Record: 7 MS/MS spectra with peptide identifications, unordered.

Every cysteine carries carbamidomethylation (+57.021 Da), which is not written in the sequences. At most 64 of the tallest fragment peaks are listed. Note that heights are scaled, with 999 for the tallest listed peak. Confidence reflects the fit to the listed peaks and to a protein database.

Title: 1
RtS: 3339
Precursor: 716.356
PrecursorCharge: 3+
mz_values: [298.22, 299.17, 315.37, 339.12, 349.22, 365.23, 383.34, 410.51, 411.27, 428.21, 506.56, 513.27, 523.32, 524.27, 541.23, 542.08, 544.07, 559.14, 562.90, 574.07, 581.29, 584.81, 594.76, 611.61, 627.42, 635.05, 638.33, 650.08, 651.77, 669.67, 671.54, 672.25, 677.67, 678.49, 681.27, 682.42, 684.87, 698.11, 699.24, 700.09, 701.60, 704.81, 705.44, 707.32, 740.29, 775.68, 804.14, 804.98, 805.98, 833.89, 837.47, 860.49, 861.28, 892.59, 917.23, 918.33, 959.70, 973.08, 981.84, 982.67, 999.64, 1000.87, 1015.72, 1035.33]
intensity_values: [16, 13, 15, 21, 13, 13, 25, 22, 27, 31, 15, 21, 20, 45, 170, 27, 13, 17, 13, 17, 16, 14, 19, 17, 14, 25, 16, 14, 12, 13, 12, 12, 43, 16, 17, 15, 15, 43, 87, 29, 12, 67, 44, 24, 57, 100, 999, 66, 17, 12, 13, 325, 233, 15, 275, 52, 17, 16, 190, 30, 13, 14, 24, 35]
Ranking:
* ANELLGADFAWFDVEGHKK (confidence 99%)
Elemental formula: C99H143N25O29
Calculated mass: 2146.0484 Da
Ions assigned:
y14^2 804.14
y15^2 860.49
y16^2 917.23
y17^2 981.84
b5 541.23
y13^2 or b14^2 775.68
b5-NH3 524.27
b4 428.21
b4-NH3 411.27
b5 isotope 542.08
a5 513.27
b5-H2O 523.32

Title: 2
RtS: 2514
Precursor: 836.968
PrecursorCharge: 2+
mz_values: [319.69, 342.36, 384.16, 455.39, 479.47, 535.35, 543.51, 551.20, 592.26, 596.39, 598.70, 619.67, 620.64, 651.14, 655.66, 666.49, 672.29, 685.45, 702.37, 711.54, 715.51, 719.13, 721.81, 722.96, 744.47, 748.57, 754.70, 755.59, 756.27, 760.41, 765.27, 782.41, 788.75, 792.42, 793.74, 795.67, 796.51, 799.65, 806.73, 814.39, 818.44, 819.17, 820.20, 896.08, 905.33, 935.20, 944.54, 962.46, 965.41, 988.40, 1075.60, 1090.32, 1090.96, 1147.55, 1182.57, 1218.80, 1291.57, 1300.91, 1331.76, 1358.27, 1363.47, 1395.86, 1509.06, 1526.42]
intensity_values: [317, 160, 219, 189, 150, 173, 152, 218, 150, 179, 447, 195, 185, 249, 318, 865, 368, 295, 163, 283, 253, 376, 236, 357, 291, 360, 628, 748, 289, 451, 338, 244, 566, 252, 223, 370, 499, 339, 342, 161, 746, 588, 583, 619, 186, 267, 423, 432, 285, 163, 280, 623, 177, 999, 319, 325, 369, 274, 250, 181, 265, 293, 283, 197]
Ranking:
* EVIIAGGAYNSPQILK (confidence 99%)
Elemental formula: C76H125N19O23
Calculated mass: 1671.9196 Da
From protein: Oxygen-dependent choline dehydrogenase like protein (HYQ45_011973, A0A8I2ZGU3)
Location: 343-358
Taxon: Verticillium longisporum
Ions assigned:
y11 1147.55
y13^2 666.49
y5 598.70
y8 962.46
y14^2 722.96
y7 799.65
y12 1218.80
y6 685.45
b14-H2O 1395.86
b8 711.54
b11 1075.60
b13 1300.91
y13 1331.76
y7-NH3 782.41
b4 455.39
b10 988.40
b3 342.36

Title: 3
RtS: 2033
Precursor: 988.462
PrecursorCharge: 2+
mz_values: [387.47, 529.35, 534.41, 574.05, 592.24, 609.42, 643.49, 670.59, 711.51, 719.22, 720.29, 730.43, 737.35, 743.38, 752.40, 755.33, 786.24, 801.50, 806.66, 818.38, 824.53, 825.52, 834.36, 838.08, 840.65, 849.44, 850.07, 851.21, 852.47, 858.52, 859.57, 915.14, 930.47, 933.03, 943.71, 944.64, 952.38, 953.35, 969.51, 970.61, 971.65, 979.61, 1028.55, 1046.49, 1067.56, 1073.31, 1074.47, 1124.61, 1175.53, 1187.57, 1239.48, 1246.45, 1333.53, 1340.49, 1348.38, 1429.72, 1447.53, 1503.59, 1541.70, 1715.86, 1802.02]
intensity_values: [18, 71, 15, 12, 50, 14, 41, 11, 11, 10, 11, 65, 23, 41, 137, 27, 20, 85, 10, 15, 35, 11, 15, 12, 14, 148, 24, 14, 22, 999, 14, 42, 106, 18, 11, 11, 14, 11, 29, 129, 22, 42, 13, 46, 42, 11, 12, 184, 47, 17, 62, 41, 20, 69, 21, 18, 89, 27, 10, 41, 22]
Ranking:
* FLPDYTDGHEASNPSGLR (confidence 99%)
Elemental formula: C86H126N24O30
Calculated mass: 1974.9072 Da
Ions assigned:
y16^2 858.52
y11 1124.61
y16-H2O^2 849.44
y14^2 752.40
y9 930.47
b13 1447.53
y8 801.50
y5 529.35
y7 730.43
y12 1239.48
b10 1175.53
b9 1046.49
y10 1067.56
precursor-H2O^2 979.61
y17^2 915.14
y14-H2O^2 743.38
b11 1246.45
y16 1715.86
y6 643.49
a7 824.53
y14 1503.59
b6 737.35
b17 1802.02
b7 852.47
b12 1333.53
b7-H2O 834.36

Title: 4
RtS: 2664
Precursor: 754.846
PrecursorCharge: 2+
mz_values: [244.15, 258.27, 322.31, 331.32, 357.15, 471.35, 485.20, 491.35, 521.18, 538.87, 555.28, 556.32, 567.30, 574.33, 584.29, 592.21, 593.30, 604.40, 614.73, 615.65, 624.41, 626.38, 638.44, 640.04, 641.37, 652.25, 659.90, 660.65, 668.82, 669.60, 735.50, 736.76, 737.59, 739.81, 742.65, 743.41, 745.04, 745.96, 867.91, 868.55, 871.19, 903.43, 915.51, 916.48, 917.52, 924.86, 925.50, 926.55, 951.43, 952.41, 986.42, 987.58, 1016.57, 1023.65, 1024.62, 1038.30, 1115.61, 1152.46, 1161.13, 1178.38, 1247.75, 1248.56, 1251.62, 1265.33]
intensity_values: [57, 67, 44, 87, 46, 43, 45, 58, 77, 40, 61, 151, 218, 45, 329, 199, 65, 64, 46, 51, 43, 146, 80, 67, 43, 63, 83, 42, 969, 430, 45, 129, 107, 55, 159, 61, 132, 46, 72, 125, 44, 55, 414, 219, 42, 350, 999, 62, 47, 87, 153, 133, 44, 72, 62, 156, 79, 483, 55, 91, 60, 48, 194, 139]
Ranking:
* AWVNIGDDCFSPK (confidence 99%)
Elemental formula: C67H97N17O21S
Calculated mass: 1507.6766 Da
Ions assigned:
y8 925.50
y10 1152.46
b5 584.29
b5-NH3 567.30
y11 1251.62
y9 1038.30
a5 556.32
y11^2 626.38
b11 1265.33
y7 868.55
b10 1178.38
y3 331.32
y5 638.44
b2 258.27
y8 isotope 926.55
y2 244.15
b3 357.15
b8 871.19
b4 471.35
b6 641.37
b6-NH3 624.41

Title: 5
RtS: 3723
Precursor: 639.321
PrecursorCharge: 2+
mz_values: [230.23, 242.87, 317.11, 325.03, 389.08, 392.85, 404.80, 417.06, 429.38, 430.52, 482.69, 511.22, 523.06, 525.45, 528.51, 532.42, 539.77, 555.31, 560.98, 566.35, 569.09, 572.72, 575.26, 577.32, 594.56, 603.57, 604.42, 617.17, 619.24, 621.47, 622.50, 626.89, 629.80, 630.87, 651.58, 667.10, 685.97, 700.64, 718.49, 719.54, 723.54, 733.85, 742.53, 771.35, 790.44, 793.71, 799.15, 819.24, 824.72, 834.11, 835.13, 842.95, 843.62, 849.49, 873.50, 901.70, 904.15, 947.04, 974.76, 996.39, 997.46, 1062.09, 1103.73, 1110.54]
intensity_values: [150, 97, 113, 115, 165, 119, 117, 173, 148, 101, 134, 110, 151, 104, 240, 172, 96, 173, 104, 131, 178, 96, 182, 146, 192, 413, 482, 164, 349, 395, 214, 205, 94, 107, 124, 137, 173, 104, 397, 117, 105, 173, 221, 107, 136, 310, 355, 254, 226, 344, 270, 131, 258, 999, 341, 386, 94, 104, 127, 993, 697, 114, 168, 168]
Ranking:
* APLFMDWLER (confidence 99%)
Elemental formula: C60H88N14O15S
Calculated mass: 1276.6274 Da
Ions assigned:
y6 849.49
y7 996.39
y7 isotope 997.46
y4 603.57
y5 718.49
b9 1103.73
b4 429.38
b8 974.76
y5 isotope 719.54

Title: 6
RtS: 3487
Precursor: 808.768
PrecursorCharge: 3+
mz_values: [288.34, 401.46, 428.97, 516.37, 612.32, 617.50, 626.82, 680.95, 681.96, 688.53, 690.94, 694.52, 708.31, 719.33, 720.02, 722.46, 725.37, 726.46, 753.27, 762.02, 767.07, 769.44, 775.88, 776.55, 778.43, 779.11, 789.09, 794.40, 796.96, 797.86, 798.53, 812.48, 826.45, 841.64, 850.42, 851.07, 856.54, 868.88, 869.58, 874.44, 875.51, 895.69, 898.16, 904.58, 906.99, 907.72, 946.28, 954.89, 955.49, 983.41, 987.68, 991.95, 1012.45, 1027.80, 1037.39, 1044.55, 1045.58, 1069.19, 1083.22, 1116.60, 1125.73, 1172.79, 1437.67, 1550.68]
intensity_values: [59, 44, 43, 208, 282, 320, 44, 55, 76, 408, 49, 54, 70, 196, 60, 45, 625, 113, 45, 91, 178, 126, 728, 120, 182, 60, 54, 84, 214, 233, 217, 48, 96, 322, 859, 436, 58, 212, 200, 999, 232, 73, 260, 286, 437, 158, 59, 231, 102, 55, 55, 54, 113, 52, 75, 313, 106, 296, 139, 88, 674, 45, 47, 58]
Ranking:
* IQEAGLISGPANTQGIWATDLLR (confidence 99%)
Elemental formula: C107H174N30O34
Calculated mass: 2423.2809 Da
Ions assigned:
y7 874.44
y16^2 850.42
b16^2 775.88
b22^2 1125.73
b7 725.37
y17^2 906.99
y6 688.53
y16-H2O^2 or a9 841.64
y5 617.50
y9 1044.55
b21^2 1069.19
b18^2 904.58
b6 612.32
y17-H2O^2 898.16
y15-H2O^2 797.86
y7 isotope 875.51
b17^2 868.88
y4 516.37
b9 869.58
b15^2 719.33
y14^2 778.43
b16-H2O^2 767.07
y21-H2O^2 1083.22
y14-H2O^2 769.44
b20^2 1012.45
b7 isotope 726.46
y9 isotope 1045.58
b22-H2O^2 1116.60
b8-H2O 794.40
b14-H2O^2 681.96
b11 1037.39
b18-H2O^2 895.69
b7-NH3 708.31
y2 288.34
y7-H2O 856.54
b16 1550.68
y8 987.68
y19^2 991.95
y12^2 694.52
y20^2 1027.80
b14^2 690.94
b8 812.48
b15 1437.67
y10 1172.79
y3 401.46
b13^2 626.82

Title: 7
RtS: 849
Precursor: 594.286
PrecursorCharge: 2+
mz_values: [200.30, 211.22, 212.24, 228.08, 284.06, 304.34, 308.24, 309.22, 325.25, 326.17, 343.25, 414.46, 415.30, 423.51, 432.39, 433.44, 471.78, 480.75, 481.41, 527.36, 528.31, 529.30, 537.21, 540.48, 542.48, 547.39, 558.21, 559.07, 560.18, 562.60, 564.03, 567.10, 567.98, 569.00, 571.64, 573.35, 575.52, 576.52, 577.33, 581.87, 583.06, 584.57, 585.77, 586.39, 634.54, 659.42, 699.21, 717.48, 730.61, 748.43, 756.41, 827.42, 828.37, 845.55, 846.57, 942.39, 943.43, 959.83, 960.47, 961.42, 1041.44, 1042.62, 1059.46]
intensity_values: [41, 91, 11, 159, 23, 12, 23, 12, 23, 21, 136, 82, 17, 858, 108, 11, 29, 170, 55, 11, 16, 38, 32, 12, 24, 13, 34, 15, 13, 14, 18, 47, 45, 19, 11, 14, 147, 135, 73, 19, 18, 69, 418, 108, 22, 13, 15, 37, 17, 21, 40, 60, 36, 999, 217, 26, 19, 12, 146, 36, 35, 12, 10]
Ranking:
* NLDPNSDREK (confidence 99%)
Elemental formula: C47H78N16O20
Calculated mass: 1186.5578 Da
From protein: Carboxylic ester hydrolase (BN1708_010255, A0A0G4KPQ8)
Location: 475-484
Taxon: Verticillium longisporum
Ions assigned:
y7 845.55
y7^2 423.51
precursor-H2O^2 585.77
y7 isotope 846.57
y8^2 480.75
b2 228.08
y8 960.47
b3 343.25
y3 432.39
b2-NH3 211.22
y7-H2O^2 or y3-H2O 414.46
y7-H2O 827.42
a2 200.30
b7 756.41
y4-H2O 529.30
y8 isotope 961.42
b9 1041.44
y8-H2O^2 471.78
b3-H2O 325.25
y5 634.54
y6 748.43
y4 547.39
b9 isotope 1042.62
y3 isotope 433.44

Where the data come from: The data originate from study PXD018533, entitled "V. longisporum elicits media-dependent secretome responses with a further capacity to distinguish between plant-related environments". The material is from Verticillium longisporum. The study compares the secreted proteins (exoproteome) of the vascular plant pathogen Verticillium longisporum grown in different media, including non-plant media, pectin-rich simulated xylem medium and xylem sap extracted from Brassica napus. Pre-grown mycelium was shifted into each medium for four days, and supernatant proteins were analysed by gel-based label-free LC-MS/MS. Sample details: strain: Vl43; material: culture supernatant (exoproteome); medium: simulated xylem medium; time: 4 days in test medium after 4 days pre-culture. The protease used was trypsin. Instrument = LTQ Orbitrap Velos; fragmentation = CID. Fragments were measured at unit resolution, so match them within 0.5 m/z.